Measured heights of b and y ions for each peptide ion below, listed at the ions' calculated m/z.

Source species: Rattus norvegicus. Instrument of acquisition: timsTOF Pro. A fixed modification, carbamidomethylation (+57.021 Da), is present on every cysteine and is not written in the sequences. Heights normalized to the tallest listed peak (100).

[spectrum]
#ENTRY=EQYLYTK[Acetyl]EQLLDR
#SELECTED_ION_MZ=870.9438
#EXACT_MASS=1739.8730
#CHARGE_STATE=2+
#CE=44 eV
mass=1483.779, height=28 = y11
mass=1320.716, height=16 = y10
mass=1225.574, height=23 = b9
mass=1207.632, height=32 = y9
mass=1097.515, height=23 = b8
mass=1044.568, height=32 = y8
mass=943.521, height=25 = y7
mass=773.415, height=5 = y6
mass=697.319, height=26 = b5
mass=644.373, height=21 = y5
mass=534.256, height=33 = b4
mass=516.314, height=31 = y4
mass=421.172, height=100 = b3
mass=403.230, height=38 = y3
mass=290.146, height=60 = y2
mass=258.108, height=44 = b2

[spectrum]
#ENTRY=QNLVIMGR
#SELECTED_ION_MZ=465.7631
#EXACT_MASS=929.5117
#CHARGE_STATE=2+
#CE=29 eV
mass=802.460, height=22 = y7
mass=699.386, height=8 = b6
mass=688.417, height=32 = y6
mass=575.333, height=59 = y5
mass=568.345, height=9 = b5
mass=476.265, height=100 = y4
mass=363.181, height=39 = y3
mass=356.193, height=8 = b3
mass=243.109, height=13 = b2

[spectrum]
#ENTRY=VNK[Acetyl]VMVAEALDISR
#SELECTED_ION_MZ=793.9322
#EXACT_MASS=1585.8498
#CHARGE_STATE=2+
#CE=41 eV
mass=1373.746, height=34 = y12
mass=1325.713, height=6 = b12
mass=1203.640, height=30 = y11
mass=1104.572, height=35 = y10
mass=1097.602, height=39 = b10
mass=984.518, height=25 = b9
mass=973.531, height=43 = y9
mass=913.481, height=32 = b8
mass=874.463, height=51 = y8
mass=803.426, height=30 = y7
mass=784.439, height=34 = b7
mass=713.401, height=35 = b6
mass=674.383, height=35 = y6
mass=614.333, height=14 = b5
mass=603.346, height=46 = y5
mass=490.262, height=47 = y4
mass=483.293, height=100 = b4
mass=384.224, height=71 = b3
mass=375.235, height=43 = y3
mass=262.151, height=71 = y2

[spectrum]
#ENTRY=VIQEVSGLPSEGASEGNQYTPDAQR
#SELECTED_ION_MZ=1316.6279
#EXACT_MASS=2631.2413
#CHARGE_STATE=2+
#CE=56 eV
mass=1436.640, height=19 = y13
mass=1149.528, height=67 = y10
mass=1139.594, height=33 = b11
mass=1092.507, height=23 = y9
mass=826.467, height=100 = b8
mass=713.383, height=53 = b7
mass=687.342, height=50 = y6
mass=656.361, height=58 = b6
mass=586.294, height=43 = y5
mass=569.329, height=70 = b5
mass=374.215, height=47 = y3
mass=341.218, height=75 = b3

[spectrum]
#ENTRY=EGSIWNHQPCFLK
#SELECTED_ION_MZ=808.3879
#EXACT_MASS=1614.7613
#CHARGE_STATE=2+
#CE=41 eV
mass=1469.663, height=19 = b12
mass=1229.588, height=59 = y9
mass=1209.511, height=22 = b10
mass=1049.480, height=26 = b9
mass=1043.509, height=56 = y8
mass=952.427, height=17 = b8
mass=929.466, height=41 = y7
mass=824.369, height=100 = b7
mass=792.407, height=66 = y6
mass=687.310, height=58 = b6
mass=664.349, height=60 = y5
mass=387.187, height=71 = b4
mass=274.103, height=55 = b3

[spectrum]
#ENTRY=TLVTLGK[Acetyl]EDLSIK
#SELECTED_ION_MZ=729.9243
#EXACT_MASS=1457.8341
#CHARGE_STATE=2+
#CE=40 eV
mass=1244.710, height=36 = y11
mass=1199.652, height=14 = b11
mass=1145.641, height=81 = y10
mass=1044.594, height=59 = y9
mass=999.536, height=24 = b9
mass=931.509, height=100 = y8
mass=884.509, height=46 = b8
mass=874.488, height=41 = y7
mass=755.466, height=29 = b7
mass=704.383, height=48 = y6
mass=585.361, height=43 = b6
mass=575.340, height=50 = y5
mass=528.339, height=25 = b5
mass=460.313, height=25 = y4
mass=415.255, height=69 = b4
mass=347.229, height=37 = y3
mass=314.207, height=23 = b3
mass=215.139, height=52 = b2

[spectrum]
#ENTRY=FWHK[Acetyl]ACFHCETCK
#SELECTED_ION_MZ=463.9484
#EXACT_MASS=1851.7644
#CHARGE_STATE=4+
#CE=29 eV
mass=1212.459, height=33 = y9
mass=1141.422, height=47 = y8
mass=981.392, height=45 = y7
mass=834.323, height=8 = y6
mass=760.316, height=66 = y11^2
mass=723.298, height=100 = b10^2
mass=697.264, height=33 = y5
mass=691.786, height=52 = y10^2
mass=641.319, height=36 = b4
mass=606.733, height=59 = y9^2
mass=571.215, height=47 = y8^2
mass=537.234, height=73 = y4
mass=491.199, height=20 = y7^2
mass=471.214, height=41 = b3
mass=417.665, height=49 = y6^2
mass=408.191, height=56 = y3
mass=307.143, height=39 = y2

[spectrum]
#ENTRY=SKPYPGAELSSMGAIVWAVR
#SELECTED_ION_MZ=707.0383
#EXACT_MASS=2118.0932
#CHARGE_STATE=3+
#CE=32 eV
mass=1117.552, height=52 = b11
mass=1030.520, height=72 = b10
mass=943.488, height=45 = b9
mass=887.945, height=91 = b17^2
mass=871.515, height=60 = y8
mass=814.493, height=100 = y7
mass=745.371, height=66 = b15^2
mass=743.456, height=53 = y6
mass=630.372, height=51 = y5
mass=531.304, height=53 = y4

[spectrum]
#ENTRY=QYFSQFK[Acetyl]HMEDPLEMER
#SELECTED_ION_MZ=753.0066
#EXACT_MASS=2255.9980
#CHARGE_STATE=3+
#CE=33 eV
mass=1286.550, height=100 = y10
mass=1149.491, height=52 = y9
mass=1018.451, height=43 = y8
mass=983.445, height=98 = y15^2
mass=909.911, height=28 = y14^2
mass=889.408, height=38 = y7
mass=866.395, height=72 = y13^2
mass=802.366, height=59 = y12^2
mass=801.357, height=22 = b6
mass=774.381, height=40 = y6
mass=742.319, height=54 = b11^2
mass=728.832, height=76 = y11^2
mass=684.806, height=63 = b10^2
mass=677.329, height=56 = y5
mass=643.779, height=70 = y10^2
mass=620.284, height=68 = b9^2
mass=564.245, height=33 = y4
mass=439.198, height=52 = b3
mass=435.202, height=30 = y3
mass=387.694, height=68 = y6^2
mass=292.129, height=55 = b2

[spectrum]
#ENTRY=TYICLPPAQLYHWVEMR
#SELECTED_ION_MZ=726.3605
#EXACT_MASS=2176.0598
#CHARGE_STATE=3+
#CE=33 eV
mass=1526.757, height=24 = y12
mass=1429.704, height=49 = y11
mass=956.982, height=92 = y15^2
mass=900.440, height=36 = y14^2
mass=820.424, height=62 = y13^2
mass=763.882, height=100 = y12^2
mass=715.356, height=20 = y11^2
mass=651.317, height=60 = b5
mass=538.233, height=38 = b4

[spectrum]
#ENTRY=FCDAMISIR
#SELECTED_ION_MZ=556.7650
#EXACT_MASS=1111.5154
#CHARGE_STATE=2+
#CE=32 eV
mass=965.454, height=28 = y8
mass=805.424, height=100 = y7
mass=690.397, height=37 = y6
mass=619.360, height=31 = y5
mass=494.170, height=27 = b4
mass=488.319, height=51 = y4
mass=423.133, height=39 = b3
mass=375.235, height=42 = y3
mass=308.106, height=19 = b2

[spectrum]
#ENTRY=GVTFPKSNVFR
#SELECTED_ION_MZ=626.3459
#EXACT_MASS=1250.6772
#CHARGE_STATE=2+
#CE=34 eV
mass=1095.595, height=23 = y9
mass=994.547, height=30 = y8
mass=847.478, height=100 = y7
mass=831.436, height=31 = b8
mass=750.426, height=27 = y6
mass=502.266, height=42 = b5
mass=421.256, height=31 = y3
mass=405.213, height=66 = b4
mass=322.187, height=54 = y2
mass=258.145, height=65 = b3

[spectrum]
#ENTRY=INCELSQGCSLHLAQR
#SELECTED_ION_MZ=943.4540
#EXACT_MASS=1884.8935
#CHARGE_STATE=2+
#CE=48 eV
mass=1583.730, height=39 = b14
mass=1512.693, height=36 = b13
mass=1256.616, height=42 = y11
mass=1169.584, height=59 = y10
mass=1062.434, height=51 = b9
mass=1041.526, height=43 = y9
mass=984.504, height=42 = y8
mass=624.358, height=26 = y5
mass=517.208, height=55 = b4
mass=487.299, height=100 = y4
mass=303.178, height=9 = y2